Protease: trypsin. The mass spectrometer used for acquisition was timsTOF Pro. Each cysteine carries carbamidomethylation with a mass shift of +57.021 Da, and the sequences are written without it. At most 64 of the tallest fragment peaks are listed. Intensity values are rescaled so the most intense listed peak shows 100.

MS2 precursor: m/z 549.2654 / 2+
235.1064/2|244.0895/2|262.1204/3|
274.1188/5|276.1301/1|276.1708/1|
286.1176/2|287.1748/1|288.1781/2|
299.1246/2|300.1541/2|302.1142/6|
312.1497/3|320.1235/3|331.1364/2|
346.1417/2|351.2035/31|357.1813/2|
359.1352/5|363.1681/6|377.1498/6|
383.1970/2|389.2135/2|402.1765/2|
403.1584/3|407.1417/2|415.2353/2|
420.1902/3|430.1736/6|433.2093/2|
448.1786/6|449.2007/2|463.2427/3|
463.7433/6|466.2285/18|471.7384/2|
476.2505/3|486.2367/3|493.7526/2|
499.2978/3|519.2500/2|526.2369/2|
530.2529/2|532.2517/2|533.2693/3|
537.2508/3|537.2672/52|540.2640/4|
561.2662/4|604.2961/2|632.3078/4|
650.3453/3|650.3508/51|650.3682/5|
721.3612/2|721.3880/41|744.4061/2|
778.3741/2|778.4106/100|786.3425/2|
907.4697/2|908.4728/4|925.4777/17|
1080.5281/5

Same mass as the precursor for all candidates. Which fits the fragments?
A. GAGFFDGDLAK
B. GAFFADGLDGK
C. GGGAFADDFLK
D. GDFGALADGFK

Answer: D (GDFGALADGFK). Matched b and y ions per candidate: 1 for A, 2 for B, 1 for C and 13 for D.

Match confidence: near certain
Peak annotations: 276.1708 -> y2-H2O, 300.1541 -> internal LAD, 302.1142 -> b3-H2O, 320.1235 -> b3, 351.2035 -> y3, 359.1352 -> b4-H2O, 377.1498 -> b4, 420.1902 -> a5, 430.1736 -> b5-H2O, 448.1786 -> b5, 449.2007 -> y4-NH3, 463.2427 -> y9²⁺, 466.2285 -> y4, 533.2693 -> a6, 537.2672 -> y5, 540.2640 -> precursor-H2O²⁺, 561.2662 -> b6, 632.3078 -> b7, 650.3508 -> y6, 721.3880 -> y7, 778.4106 -> y8, 786.3425 -> b9-H2O, 907.4697 -> y9-H2O, 925.4777 -> y9